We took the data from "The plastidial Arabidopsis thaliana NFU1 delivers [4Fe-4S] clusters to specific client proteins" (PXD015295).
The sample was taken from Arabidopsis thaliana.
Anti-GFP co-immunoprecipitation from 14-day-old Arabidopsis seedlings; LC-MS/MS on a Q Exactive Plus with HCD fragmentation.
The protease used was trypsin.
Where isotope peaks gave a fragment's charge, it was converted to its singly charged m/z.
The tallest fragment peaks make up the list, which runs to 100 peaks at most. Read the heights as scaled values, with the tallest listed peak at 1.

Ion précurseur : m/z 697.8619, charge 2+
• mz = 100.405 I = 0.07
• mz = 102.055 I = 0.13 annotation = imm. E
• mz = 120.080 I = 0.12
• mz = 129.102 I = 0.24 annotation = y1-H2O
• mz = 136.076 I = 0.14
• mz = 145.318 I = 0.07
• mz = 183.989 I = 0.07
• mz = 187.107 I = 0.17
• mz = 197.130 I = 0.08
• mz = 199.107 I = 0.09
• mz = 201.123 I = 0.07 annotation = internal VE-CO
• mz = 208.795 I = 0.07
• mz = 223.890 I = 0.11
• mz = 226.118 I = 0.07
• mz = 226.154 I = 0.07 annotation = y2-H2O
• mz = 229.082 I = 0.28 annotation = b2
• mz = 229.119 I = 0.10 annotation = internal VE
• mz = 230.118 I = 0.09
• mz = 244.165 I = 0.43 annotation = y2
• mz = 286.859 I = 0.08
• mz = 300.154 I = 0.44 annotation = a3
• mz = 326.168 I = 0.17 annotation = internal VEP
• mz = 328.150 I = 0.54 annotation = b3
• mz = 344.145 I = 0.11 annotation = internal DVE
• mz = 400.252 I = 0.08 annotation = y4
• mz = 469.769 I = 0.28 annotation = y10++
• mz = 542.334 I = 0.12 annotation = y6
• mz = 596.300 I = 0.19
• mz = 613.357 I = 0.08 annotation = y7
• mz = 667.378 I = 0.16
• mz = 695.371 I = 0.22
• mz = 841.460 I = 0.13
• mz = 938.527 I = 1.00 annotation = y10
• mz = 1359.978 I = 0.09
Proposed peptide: [+42.0106]-ADVEPEVAAAGVPK - 99%
Monoisotopic mass: 1393.7089 Da
Precursor mass error: +0.2 ppm
Order not fixed by the main ion series: A1-D2, P5-V7, G11-V12, P13-K14